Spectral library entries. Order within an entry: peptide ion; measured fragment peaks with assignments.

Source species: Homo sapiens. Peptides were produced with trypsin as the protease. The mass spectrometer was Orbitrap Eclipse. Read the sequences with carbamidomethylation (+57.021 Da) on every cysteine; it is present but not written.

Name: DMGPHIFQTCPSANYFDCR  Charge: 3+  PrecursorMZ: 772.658
219.080, 4.9 [a2]
251.121, 4.3
335.150, 21.6 [y2]
450.177, 6.7 [y3]
463.713, 6.2 [b8^2]
505.232, 11.7 [b9-H2O^2]
513.745, 8.1
514.239, 7.3 [b9^2]
522.750, 6.4
538.208, 4.4 [b5]
565.240, 47.5 [y9^2]
585.247, 9.3 [b10-H2O^2]
594.252, 8.7 [b10^2]
597.245, 18.5 [y4]
623.297, 4.7 [a6]
645.256, 7.6 [y10^2]
651.292, 10.3 [b6]
659.326, 7.8
659.827, 8.2
760.309, 16.6 [y5]
766.656, 5.6 [precursor-H2O^3]
766.989, 9.7 [precursor-NH3^3]
798.361, 10.4 [b7]
860.367, 4.7 [b15^2]
860.868, 6.1 [b15^2 13C]
874.351, 30.7 [y6]
926.419, 20.1 [b8]
945.388, 18.3 [y7]
1009.456, 18.4 [b9-H2O]
1027.467, 22.6 [b9]
1032.420, 14.6 [y8]
1099.538, 6.3
1111.463, 5.3 [y9-H2O]
1112.451, 9.3 [y9-NH3]
1129.473, 100.0 [y9]
1169.487, 6.8 [b10-H2O]
1170.575, 4.6
1187.497, 29.5 [b10]
1265.629, 5.8
1317.643, 5.5
P(correct): 99%

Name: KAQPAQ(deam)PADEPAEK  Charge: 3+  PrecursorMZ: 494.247
159.112, 7.6
181.539, 49.0
181.545, 8.5
244.165, 17.3
248.647, 10.5 [b5^2]
297.155, 5.7 [AQP internal]
298.139, 15.2 [PAQ(deam) internal]
311.170, 6.4 [b3-NH3]
313.168, 11.4 [b6^2]
328.197, 17.1 [b3]
329.181, 11.5 [y3-H2O]
425.250, 7.3 [b4]
426.234, 12.2 [y4-H2O]
428.705, 100.0 [y8^2]
443.736, 7.4
444.244, 33.0 [y4]
447.988, 5.8
472.899, 11.1
473.595, 9.7
476.108, 6.7
496.287, 19.1 [b5]
497.271, 34.0
514.297, 14.1
530.950, 8.3
554.295, 7.3
554.629, 8.8
555.276, 7.1 [y5-H2O]
573.286, 10.9 [y5]
577.273, 11.8 [y11^2]
596.981, 15.4
607.319, 5.6 [b6-H2O]
608.302, 7.8 [b6-NH3]
624.345, 7.3
625.329, 57.9 [b6]
688.313, 41.9 [y6]
710.297, 6.1
744.838, 5.6
759.350, 24.1 [y7]
856.402, 94.5 [y8]
967.434, 6.4 [y9-H2O]
P(correct): 98%